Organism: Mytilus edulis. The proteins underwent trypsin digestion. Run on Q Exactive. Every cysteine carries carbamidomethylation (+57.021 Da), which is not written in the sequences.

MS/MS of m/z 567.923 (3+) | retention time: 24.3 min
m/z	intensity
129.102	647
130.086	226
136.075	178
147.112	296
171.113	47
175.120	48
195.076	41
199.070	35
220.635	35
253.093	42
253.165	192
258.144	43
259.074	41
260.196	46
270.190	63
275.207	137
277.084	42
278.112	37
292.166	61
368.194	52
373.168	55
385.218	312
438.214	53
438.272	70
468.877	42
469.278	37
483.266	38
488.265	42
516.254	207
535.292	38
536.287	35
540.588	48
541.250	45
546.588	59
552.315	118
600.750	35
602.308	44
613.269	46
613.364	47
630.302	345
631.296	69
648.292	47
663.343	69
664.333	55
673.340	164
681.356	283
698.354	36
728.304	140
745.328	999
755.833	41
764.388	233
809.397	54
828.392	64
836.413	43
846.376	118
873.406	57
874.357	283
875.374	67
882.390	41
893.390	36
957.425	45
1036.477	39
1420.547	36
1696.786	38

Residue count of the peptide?
The peptide is 13 residues long.

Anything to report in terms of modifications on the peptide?
Yes. Modification(s): oxidation on M8.

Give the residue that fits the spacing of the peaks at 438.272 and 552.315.
Spacing 114.043 -> asparagine (N), residue mass 114.043.

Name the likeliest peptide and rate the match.
1. LRDMNDEM(ox)ENYKK 99%

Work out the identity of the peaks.
745.33 = b6, 129.10 = y1-H2O, 630.30 = b5, 385.22 = b3, 147.11 = y1, 681.36 = y5, 764.39 = y6-CH4SO, 130.09 = y1-NH3, 516.25 = b4, 253.17 = b2-NH3, 136.08 = immonium Y, 728.30 = b6-NH3, 275.21 = y2, 552.32 = y4, 438.27 = y3, 663.34 = y5-H2O, 828.39 = y6, 270.19 = b2, 292.17 = internal-YK, 546.59 = precursor-CH4SO+++, 664.33 = y5-NH3, 373.17 = b6++, 368.19 = b3-NH3, 613.27 = b5-NH3, 957.43 = y7, 602.31 = a5, 488.27 = a4, 277.08 = internal-EM(ox), 259.07 = internal-EM(ox)-H2O, 535.29 = y4-NH3, 278.11 = internal-NY